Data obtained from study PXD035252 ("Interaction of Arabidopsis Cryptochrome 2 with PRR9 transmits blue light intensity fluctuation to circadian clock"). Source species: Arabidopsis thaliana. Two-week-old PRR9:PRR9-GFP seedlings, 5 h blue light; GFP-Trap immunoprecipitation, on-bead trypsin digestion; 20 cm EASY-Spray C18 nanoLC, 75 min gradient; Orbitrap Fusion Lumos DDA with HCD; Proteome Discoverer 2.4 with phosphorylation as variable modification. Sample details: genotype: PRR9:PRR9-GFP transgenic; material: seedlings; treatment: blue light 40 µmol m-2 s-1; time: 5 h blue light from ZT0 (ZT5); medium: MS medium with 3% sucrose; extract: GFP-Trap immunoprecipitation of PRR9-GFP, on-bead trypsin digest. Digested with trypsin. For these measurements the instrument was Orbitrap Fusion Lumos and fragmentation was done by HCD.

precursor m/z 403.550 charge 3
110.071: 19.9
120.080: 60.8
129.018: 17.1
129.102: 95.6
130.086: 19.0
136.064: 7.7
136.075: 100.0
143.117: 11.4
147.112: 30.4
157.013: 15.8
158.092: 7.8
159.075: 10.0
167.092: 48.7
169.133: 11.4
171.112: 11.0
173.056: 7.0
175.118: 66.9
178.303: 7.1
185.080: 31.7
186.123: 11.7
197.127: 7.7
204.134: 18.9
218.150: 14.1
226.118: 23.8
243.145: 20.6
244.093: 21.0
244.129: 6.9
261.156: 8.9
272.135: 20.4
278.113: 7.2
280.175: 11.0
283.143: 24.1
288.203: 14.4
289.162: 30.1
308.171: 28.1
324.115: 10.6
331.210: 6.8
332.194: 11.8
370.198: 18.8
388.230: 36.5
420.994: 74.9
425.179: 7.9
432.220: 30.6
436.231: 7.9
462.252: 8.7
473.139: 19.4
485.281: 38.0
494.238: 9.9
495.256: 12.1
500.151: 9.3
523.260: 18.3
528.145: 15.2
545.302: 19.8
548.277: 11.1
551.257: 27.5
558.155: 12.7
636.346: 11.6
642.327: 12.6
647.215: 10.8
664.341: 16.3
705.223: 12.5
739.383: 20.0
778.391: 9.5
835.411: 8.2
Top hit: IGDALH(cam)IGGGNK (fairly confident, 90%)
Elemental formula: C51H85N17O17
Share of listed intensity explained: 28%
Taxon: Arabidopsis thaliana
Residues the ladder does not order: A4-L5
Assigned peaks:
- 147.112: y_1+
- 261.156: y_2+
- 432.220: y_5+
- 545.302: y_6+
- 739.383: y_7+
- 370.198: y_7++
- 462.252: y_9++
- 548.277: y_11++
- 171.112: b_2+
- 664.341: b_6+
- 129.102: y_1-H2O+
- 130.086: y_1-NH3+
- 243.145: y_2-H2O+
- 244.129: y_2-NH3+
- 523.260: b_11-NH3++
- 143.117: a_2+
- 636.346: a_6+
- 110.071: immonium H